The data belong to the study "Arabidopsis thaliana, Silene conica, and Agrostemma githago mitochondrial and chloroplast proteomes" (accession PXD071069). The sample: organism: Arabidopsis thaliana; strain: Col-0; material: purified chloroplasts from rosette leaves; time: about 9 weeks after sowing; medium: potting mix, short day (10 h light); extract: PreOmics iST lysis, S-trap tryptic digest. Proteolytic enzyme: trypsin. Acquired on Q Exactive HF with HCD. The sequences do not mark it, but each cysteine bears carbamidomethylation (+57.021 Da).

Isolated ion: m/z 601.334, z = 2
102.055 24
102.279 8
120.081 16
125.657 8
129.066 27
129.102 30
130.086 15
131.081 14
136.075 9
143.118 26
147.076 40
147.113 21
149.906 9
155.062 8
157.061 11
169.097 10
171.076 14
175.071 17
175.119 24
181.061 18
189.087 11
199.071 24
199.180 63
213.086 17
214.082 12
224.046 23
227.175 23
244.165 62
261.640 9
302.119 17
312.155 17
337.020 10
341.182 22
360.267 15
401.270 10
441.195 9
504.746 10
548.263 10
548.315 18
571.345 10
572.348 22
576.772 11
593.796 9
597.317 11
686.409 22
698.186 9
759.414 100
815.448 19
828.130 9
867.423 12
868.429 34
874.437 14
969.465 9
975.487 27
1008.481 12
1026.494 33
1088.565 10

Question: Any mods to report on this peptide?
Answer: No modifications to list.

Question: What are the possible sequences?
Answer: LLTDPNPYLR (confidence 99%)

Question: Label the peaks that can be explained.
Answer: y6 (759.414); a2 (199.180); y8 (975.487); y1 (175.119); b2 (227.175); y4 (548.315); y7 (874.437); y9 (1088.565); Imm-Y (136.075)

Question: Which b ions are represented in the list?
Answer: b2.

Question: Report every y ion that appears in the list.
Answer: y1, y4, y6, y7, y8 and y9.